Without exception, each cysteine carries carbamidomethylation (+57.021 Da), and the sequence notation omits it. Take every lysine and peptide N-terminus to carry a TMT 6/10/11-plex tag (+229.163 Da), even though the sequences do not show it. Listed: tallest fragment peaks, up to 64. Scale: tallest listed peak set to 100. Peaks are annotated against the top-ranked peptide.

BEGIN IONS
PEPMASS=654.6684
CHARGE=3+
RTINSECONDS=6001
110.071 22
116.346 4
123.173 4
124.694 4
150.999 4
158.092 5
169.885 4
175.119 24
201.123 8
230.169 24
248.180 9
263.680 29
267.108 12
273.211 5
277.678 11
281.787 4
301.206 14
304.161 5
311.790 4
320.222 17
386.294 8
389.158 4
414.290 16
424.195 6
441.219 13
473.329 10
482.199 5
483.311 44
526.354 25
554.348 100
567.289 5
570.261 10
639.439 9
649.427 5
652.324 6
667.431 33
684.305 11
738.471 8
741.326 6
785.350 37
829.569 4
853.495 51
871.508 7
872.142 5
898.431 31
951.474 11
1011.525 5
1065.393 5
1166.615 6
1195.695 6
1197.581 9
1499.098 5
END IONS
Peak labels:
y1: 175.119
y2: 304.161
y3: 441.219
y4: 570.261
y5: 684.305
y6: 785.350
y7: 898.431
y8: 1011.525
y10: 1197.581
b1: 301.206
b2: 414.290
b4: 652.324
b7: 951.474
y1-NH3: 158.092
y3-NH3: 424.195
b3-H3PO4: 483.311
b4-H3PO4: 554.348
b5-H3PO4: 667.431
b6-H3PO4: 738.471
b7-H3PO4: 853.495
a1: 273.211
a2: 386.294
internal EH: 267.108
internal TNEH: 482.199
immonium H: 110.071
intact tag: 230.169
Peptide candidates: {"ALS(+79.97)AIADLLTNEHER": 0.99}
Modified residues: phosphorylation on S3
Elemental formula: C78[13C]4H138N22[15N]O30P
Calculated monoisotopic mass: 1960.9822 Da
Backbone bonds with an ion: 12 of 14
Organism: Homo sapiens
Measured neutral mass: 1960.983 Da

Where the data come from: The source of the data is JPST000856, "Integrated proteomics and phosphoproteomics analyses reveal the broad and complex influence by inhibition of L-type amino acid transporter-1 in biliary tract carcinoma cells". Biological source: Homo sapiens. The sample: strain: KKU-213; material: biliary tract cancer cells; extract: IMAC phosphopeptide enrichment. Protease used: trypsin. The peptides were measured on Q Exactive.